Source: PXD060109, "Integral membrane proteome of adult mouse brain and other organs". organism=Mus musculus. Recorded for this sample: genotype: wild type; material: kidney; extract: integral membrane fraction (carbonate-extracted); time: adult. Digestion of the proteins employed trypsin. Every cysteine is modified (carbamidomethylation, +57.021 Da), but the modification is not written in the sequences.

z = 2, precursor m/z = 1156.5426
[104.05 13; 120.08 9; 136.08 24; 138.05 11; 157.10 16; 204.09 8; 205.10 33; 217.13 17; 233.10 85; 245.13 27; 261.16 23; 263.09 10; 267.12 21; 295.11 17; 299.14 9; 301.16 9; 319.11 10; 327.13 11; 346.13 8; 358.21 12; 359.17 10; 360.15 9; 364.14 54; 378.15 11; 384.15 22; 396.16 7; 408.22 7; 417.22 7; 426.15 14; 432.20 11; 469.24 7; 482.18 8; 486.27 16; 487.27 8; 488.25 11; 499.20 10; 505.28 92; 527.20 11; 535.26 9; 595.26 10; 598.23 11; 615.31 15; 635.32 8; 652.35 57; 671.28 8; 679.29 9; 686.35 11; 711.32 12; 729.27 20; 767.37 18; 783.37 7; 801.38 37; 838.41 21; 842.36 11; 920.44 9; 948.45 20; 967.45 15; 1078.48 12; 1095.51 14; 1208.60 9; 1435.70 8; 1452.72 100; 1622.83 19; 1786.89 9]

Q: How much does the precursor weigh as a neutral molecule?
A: Result 2311.071 Da; calc: (m/z − 1.00728) × 2.

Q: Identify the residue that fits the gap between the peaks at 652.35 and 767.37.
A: The residue matching the gap of 115.02 is aspartate (D), residue mass 115.03.

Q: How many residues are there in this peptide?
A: Number of residues: 19.

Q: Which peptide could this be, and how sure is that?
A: TMMYYGLPFIQEADFPFNK, very strong, 99%

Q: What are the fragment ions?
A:
104.05	imm M
120.08	imm F
136.08	imm Y
205.10	a2
217.13	internal-PF-CO
233.10	b2
245.13	internal-PF
261.16	y2
263.09	internal-MM
267.12	internal-MY-CO
295.11	internal-MY
299.14	internal-YY-CO
327.13	internal-YY
346.13	b3-H2O
358.21	internal-LPF
359.17	internal-PFN
360.15	internal-DFP
364.14	b3
384.15	internal-YYG
408.22	y3
426.15	internal-MMY
486.27	internal-PFIQ
487.27	y4-H2O
488.25	y4-NH3
499.20	a4
505.28	y4
527.20	b4
615.31	internal-PFIQE
635.32	y5-NH3
652.35	y5
686.35	internal-PFIQEA
729.27	b6-H2O
767.37	y6
838.41	y7
842.36	b7-H2O
967.45	y8
1078.48	y9-NH3
1095.51	y9
1208.60	y10
1452.72	y12
1622.83	y14

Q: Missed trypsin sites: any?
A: It has none.

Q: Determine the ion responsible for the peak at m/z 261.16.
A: The peak at m/z 261.16 is the ion y2, which here means the last 2 residues (NK), charge 1+.

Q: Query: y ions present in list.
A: y2, y3, y4, y5, y6, y7, y8, y9, y10, y12 and y14.